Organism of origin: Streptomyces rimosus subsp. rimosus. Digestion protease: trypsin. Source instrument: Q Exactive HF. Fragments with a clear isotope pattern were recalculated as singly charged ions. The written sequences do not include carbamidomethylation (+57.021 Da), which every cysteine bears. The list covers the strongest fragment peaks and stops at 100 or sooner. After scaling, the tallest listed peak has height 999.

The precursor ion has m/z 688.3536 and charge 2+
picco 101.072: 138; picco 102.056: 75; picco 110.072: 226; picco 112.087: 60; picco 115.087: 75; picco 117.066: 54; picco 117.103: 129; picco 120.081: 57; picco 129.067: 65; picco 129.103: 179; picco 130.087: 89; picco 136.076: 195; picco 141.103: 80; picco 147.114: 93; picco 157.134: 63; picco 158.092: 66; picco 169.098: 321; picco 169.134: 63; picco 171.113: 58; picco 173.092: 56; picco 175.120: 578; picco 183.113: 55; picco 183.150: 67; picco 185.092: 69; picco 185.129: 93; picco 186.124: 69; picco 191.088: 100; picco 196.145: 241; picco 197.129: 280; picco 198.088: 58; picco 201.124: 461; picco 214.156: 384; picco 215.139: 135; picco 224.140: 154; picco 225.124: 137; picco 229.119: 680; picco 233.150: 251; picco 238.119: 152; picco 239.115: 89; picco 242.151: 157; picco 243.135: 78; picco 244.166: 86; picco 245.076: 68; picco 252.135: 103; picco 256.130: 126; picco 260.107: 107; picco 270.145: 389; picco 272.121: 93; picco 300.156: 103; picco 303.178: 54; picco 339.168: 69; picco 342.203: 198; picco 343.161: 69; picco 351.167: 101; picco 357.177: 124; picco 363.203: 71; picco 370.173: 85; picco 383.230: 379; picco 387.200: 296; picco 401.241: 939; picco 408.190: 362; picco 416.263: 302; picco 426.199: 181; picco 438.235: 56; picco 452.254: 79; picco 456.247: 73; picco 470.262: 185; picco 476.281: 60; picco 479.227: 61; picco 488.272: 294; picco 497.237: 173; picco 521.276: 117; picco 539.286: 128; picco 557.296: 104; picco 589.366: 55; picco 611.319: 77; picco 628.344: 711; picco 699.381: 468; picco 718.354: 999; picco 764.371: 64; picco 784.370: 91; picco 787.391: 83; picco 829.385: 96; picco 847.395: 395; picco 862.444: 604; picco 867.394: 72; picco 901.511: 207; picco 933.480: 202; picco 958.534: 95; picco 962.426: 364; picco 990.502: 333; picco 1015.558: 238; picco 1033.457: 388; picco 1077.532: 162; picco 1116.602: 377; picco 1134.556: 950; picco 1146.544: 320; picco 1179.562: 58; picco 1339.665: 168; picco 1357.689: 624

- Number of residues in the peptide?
  Number of residues: 13.

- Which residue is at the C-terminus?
  R (arginine).

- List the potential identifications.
  QLGSGAYAPDQLR
ID confidence: 0.99

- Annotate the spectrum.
  a1 101.07, imm. R-NH3 112.09, imm. Y 136.08, y1-NH3 158.09, y1 175.12, a2 214.16, b2-H2O 224.14, b2-NH3 225.12, b2 242.15, internal DQL 357.18, y3 416.26, b5-NH3 426.20, b6-NH3 497.24, y5-NH3 611.32, y5 628.34, y6 699.38, y7 862.44, y8 933.48, y9 990.50, y10 1077.53, y11 1134.56

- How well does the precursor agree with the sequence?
  The error is +2.5 ppm relative to the theoretical m/z of 688.3519.

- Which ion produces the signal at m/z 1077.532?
  At m/z 1077.532 the ion is y10, which denotes the last 10 residues (SGAYAPDQLR), charge 1+.